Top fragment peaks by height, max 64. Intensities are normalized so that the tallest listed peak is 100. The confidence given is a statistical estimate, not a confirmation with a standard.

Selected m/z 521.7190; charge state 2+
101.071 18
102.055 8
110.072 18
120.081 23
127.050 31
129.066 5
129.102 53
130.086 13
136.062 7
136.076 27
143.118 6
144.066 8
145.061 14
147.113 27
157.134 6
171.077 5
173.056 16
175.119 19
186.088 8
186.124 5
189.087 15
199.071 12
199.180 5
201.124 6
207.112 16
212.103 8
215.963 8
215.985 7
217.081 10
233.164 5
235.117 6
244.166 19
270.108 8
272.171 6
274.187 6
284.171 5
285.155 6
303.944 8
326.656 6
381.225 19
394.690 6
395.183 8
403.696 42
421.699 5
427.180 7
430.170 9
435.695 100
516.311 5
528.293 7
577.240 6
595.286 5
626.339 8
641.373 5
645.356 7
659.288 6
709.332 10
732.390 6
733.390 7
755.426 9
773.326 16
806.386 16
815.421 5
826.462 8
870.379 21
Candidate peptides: {"GDPNW(+31.99)FM(+15.99)K": "high"}
Modifications: dioxidation on W5 and oxidation on M7
Molecular formula: C46H63N11O15S
Matched intensity: 48%
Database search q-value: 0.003
Species: Mus musculus
Peak identities: 435.695 (y6++), 129.102 (y1-H2O), 403.696 (y6-CH4SO++), 147.113 (y1), 120.081 (imm. F), 870.379 (y6), 173.056 (b2), 773.326 (y5), 806.386 (y6-CH4SO), 145.061 (a2), 130.086 (y1-NH3), 709.332 (y5-CH4SO), 430.170 (PNW(+31.99) internal), 270.108 (b3), 427.180 (y6-NH3++), 577.240 (PNW(+31.99)F internal), 659.288 (y4), 595.286 (y4-CH4SO)

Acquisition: This sample is of Mus musculus origin. Experimental condition: genotype: wild type; health: healthy. The proteins had been digested by trypsin. Mass spectrometer Q Exactive HF-X, fragmentation HCD.